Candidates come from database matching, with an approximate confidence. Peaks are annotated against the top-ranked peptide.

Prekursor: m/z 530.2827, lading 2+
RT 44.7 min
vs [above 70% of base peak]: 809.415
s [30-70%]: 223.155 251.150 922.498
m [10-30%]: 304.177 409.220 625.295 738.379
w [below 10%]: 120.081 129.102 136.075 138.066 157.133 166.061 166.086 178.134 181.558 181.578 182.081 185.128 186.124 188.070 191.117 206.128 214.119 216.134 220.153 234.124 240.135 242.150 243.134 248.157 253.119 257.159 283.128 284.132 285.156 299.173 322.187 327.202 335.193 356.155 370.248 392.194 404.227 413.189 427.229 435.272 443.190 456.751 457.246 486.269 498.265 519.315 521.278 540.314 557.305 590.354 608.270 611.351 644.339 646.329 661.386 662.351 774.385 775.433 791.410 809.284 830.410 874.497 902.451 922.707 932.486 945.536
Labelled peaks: y1 166.086, y2 253.119, y3 409.220, y5 625.295, y6 738.379, y7 809.415, y8 922.498, b2 251.150, b3 322.187, b4 435.272, b7²⁺ 404.227, y3-NH3 392.194, y5-NH3 608.270, y7-H2O 791.410, b3-H2O 304.177, a2 223.155, parent-H2O²⁺ 521.278, internal-LA-CO 157.133, internal-LA 185.128, internal-ITDR 486.269, Imm-F 120.081
Peptide: HLAITDRSF
Probability: 99%
Calculated monoisotopic mass: 1058.5509 Da | Backbone bonds with an ion: 7 of 8 | Protein: Serine/threonine-protein phosphatase 2A 55 kDa regulatory subunit B gamma isoform (PPP2R2C, Q9Y2T4) | Species: Homo sapiens | Neutral mass: 1058.551 Da | Order not fixed by the main ion series: T5-D6

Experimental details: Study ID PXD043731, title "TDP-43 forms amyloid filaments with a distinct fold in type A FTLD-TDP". Source species: Homo sapiens. Sarkosyl-insoluble, pronase-treated TDP-43 filaments dissolved in HFIP, reduced, alkylated, chymotrypsin-digested, STAGE-tip fractionated; nanoLC C18 (HSS T3) on Orbitrap Eclipse, DDA HCD MS2. Peptides were generated by digestion with chymotrypsin. MS instrument: Orbitrap Eclipse | fragmentation: HCD.